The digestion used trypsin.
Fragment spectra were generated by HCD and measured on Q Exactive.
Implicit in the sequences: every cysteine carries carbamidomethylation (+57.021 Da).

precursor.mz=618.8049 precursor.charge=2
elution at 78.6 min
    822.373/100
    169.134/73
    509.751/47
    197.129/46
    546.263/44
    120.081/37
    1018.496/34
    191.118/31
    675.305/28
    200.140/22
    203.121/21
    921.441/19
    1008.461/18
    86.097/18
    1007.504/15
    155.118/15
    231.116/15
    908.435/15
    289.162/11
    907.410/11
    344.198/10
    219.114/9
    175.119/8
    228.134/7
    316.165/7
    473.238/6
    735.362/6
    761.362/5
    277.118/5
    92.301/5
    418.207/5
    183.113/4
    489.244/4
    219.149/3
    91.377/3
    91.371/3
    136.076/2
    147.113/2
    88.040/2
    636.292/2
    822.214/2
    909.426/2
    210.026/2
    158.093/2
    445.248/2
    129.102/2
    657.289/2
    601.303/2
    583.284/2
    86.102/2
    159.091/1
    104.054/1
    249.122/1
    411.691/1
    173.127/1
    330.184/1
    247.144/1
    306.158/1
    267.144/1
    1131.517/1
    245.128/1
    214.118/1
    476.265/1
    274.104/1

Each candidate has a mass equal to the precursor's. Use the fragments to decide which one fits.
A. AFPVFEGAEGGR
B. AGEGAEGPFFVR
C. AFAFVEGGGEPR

A, AFPVFEGAEGGR. Number of matched b and y ions: 14 for A, 2 for B and 5 for C.

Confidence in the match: confident, 99%
Peak assignments: 175.119 -> y(1) +R | 289.162 -> y(3) +GG | 418.207 -> y(4) +E | 489.244 -> y(5) +A | 546.263 -> y(6) +G | 675.305 -> y(7) +E | 822.373 -> y(8) +F | 411.691 -> y(8)^2+ | 921.441 -> y(9) +V | 1018.496 -> y(10) +P | 509.751 -> y(10)^2+ | 583.284 -> y(11)^2+ +F | 219.114 -> b(2) +AF | 316.165 -> b(3) +P | 158.093 -> y(1)-NH3 | 657.289 -> y(7)-H2O | 191.118 -> a(2) | 169.134 -> int(PV-CO) | 197.129 -> int(PV) | 219.149 -> int(VF-CO) | 245.128 -> int(FP) | 247.144 -> int(VF) | 249.122 -> int(FE-CO) | 277.118 -> int(FE) | 344.198 -> int(FPV) | 473.238 -> int(PVFE) | 601.303 -> int(PVFEGA) | 120.081 -> Imm-F